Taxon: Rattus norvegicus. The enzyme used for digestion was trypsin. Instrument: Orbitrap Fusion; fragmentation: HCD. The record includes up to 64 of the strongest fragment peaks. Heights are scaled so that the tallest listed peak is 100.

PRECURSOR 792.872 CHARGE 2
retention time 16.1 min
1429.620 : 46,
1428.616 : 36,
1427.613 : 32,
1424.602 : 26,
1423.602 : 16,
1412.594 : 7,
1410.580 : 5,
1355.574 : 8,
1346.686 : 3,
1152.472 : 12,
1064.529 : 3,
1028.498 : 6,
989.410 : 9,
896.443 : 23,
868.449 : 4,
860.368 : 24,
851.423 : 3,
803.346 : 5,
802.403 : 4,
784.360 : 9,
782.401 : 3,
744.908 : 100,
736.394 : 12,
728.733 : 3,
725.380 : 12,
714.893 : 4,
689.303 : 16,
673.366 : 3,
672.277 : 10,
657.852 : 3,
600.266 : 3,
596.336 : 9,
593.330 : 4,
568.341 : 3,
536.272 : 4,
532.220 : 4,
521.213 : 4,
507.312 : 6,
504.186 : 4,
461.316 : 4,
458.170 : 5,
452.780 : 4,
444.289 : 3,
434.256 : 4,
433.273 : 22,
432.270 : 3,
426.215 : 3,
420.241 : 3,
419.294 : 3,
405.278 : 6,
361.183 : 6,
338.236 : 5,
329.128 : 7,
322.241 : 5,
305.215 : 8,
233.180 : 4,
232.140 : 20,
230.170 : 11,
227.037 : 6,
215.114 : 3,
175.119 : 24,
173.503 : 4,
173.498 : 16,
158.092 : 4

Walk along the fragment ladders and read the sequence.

For the precursor at m/z 792.872 in charge state 2+, the neutral mass is 1583.729 Da.

y ladder from the C-terminus, baseline water + proton = 19.018:
y1 175.119: +156.101 = R
y2 232.140: +57.021 = G
y3 361.183: +129.043 = E
y4 521.213: +160.030 = C(+57.02)
y6 689.303: +168.090 = a gap that could be A + P
y7 803.346: +114.043 = N
y8 860.368: +57.022 = G
y9 989.410: +129.042 = E
y10 1152.472: +163.062 = Y
Delta (MH+ - last y): 432.26 = Q with the terminal +304.21

b series, N-terminal end first, starting from the mass of a proton (1.007):
b1 433.273: +432.266 = Q with the terminal +304.21
b2 596.336: +163.063 = Y
b3 725.380: +129.044 = E
b4 782.401: +57.021 = G
b5 896.443: +114.042 = N
b7 1064.529: +168.086 = a gap that could be A + P

These steps get as far as [+304.2071]-QYEGN[168.086]C[+57.0215]EGR, leaving the gaps open.

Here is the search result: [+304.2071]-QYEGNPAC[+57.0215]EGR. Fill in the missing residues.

The gap of 168.086 is PA, calculated 168.090.
Whole peptide: calculated 1583.732 Da, measured 1583.729.

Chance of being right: 0.99
Annotation: 860.368 y8, 175.119 y1, 896.443 b5, 433.273 b1, 232.140 y2, 689.303 y6, 725.380 b3, 1152.472 y10, 672.277 y6-NH3, 784.360 p-NH3++, 596.336 b2, 989.410 y9, 305.215 whole tag, 329.128 int PAC[+57.0215], 405.278 a1, 361.183 y3, 458.170 int PAC[+57.0215]E, 803.346 y7, 868.449 a5, 504.186 y4-NH3, 158.092 y1-NH3, 521.213 y4, 1064.529 b7, 568.341 a2, 782.401 b4, 215.114 y2-NH3